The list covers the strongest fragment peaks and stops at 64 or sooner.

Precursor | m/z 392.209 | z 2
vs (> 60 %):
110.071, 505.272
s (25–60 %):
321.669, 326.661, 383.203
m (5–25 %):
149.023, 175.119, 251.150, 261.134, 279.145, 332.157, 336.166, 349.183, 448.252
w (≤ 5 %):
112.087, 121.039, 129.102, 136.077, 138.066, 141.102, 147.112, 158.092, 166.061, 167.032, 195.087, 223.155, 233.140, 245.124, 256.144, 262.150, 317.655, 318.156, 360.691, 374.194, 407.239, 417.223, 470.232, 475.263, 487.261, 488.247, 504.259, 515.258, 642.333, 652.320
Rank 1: (+27.99)-IHGVSSR, probability 0.85
Mods: formylation on the N-terminus
Molecular formula: C32H54N12O11
Bonds covered: 6 of 6
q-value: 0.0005
Fragment ions: y5 at 505.272, imm(H) at 110.071, prec-H2O²⁺ at 383.203, y6²⁺ at 321.669, b2-H2O at 261.134, b2 at 279.145, a2 at 251.150, y4 at 448.252, y3 at 349.183, y1 at 175.119, b3 at 336.166, y3-NH3 at 332.157, y1-NH3 at 158.092, y2-NH3 at 245.124, y5-NH3 at 488.247, y5-H2O at 487.261, b3-H2O at 318.156, y2 at 262.150, imm(R-NH3) at 112.087, HG internal at 195.087, y6 at 642.333, b5-H2O at 504.259, b4-H2O at 417.223

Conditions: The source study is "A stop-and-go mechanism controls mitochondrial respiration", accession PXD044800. The sample originates from Saccharomyces cerevisiae. Sample conditions: material: mitochondria. Proteolysis: trypsin. Note that the instrument was Orbitrap Exploris 480.